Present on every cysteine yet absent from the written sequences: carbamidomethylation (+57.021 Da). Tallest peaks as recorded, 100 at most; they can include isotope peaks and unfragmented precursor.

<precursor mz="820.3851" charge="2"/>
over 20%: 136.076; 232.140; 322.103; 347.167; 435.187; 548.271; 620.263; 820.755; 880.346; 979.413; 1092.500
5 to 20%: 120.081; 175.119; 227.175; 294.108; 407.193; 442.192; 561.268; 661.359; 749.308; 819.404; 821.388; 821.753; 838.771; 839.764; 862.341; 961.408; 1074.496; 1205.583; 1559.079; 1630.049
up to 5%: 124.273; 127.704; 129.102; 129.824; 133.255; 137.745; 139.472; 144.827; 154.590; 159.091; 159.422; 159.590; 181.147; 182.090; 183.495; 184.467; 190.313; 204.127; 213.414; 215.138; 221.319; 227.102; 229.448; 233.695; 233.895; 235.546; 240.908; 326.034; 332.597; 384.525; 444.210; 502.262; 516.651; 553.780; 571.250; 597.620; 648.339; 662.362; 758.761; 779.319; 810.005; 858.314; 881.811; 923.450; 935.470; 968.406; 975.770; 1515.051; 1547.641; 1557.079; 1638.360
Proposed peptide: [+43.0058]-DYLLLVMEGTDDGR
Conf.: 99%
Theoretical neutral mass: 1638.7559 Da
Share of listed intensity explained: 67%
Cleavages seen: 10 of 13
Protein: Adipocyte plasma membrane-associated protein (APMAP, Q9HDC9)
Residues: 225-238
Residues the ladder does not order: D1-Y2, G9-D11
Matched peaks: immonium Y 136.076, y1 175.119, int LL 227.175, y2 232.140, a2 294.108, b2 322.103, y3 347.167, a3 407.193, b3 435.187, b4 548.271, y6 620.263, b5 661.359, b5 M+1 662.362, y7 749.308, y8-H2O 862.341, y8 880.346, y9-H2O 961.408, y9 979.413, y10-H2O 1074.496, y10 1092.500, y11 1205.583

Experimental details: Sample organism: Homo sapiens. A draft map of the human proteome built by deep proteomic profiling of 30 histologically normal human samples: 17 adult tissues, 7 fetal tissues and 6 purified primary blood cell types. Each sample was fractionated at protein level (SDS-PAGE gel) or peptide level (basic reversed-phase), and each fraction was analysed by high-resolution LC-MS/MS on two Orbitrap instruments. Recorded for this sample: clinical group: histologically normal; time: adult; material: monocytes; extract: basic reversed-phase peptide fractionation; method: basic reversed-phase fractionation, LTQ Orbitrap Elite; fraction: 11. Digestion of the proteins employed trypsin. MS2 fragmentation method: HCD.